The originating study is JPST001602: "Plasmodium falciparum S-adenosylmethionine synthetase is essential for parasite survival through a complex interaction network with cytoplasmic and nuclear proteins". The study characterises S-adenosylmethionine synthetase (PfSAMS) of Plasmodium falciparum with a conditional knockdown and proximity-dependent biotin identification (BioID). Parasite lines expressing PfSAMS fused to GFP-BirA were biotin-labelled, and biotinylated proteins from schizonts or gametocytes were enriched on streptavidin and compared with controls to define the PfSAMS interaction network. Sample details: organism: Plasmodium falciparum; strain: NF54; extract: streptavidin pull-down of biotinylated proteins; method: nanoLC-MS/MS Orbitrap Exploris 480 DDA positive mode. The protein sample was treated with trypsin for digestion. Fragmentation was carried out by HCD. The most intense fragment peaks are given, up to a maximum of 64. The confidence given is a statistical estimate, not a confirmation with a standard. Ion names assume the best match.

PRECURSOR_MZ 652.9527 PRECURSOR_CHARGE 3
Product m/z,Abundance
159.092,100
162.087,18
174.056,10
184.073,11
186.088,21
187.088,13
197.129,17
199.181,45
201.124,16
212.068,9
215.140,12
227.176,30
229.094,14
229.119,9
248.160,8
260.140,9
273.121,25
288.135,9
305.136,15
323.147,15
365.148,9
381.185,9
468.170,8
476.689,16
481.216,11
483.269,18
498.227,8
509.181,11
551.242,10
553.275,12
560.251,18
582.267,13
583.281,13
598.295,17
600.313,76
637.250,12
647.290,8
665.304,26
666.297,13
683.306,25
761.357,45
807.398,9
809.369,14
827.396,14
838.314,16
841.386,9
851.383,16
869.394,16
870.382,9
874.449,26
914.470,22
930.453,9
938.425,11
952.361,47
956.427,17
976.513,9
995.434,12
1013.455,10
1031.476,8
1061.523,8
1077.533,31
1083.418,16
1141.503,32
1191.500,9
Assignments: 483.269 y4; 598.295 y5 +D; 761.357 y6 +Y; 381.185 y6(2+); 874.449 y7 +L; 841.386 y14(2+); 637.250 b5; 838.314 b7 +SN; 952.361 b8 +N; 476.689 b8(2+); 1083.418 b9 +M; 201.124 y2-NH3; 468.170 b8-NH3(2+)
Sequence: C[+57.0215]DIHQ[-17.0265]SNNMLYDHQAK - uncertain; else C[+57.0215]DIHQSN[-17.0265]NMLYDHQAK - outside chance; else C[+57.0215]DIHQSNN[-17.0265]MLYDHQAK - outside chance
Measured neutral mass: 1955.836 Da